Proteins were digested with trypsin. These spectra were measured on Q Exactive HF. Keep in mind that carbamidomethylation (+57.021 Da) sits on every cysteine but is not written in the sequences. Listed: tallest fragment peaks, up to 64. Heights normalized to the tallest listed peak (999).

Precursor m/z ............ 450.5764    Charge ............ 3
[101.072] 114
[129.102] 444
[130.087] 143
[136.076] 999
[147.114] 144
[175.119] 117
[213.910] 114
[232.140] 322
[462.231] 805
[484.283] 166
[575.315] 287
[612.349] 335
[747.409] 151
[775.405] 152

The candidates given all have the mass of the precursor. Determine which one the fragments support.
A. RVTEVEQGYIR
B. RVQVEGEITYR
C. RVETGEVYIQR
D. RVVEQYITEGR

Candidate D. Count the b and y ions that match: 1 for A, 2 for B, 1 for C and 7 for D.

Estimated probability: 99%
Fragment matches:
y1+ 175.119
y2+ 232.140
y4+ 462.231
y5+ 575.315
b4+ 484.283
b5+ 612.349
b6+ 775.405
a6+ 747.409
imm. Q 101.072
imm. Y 136.076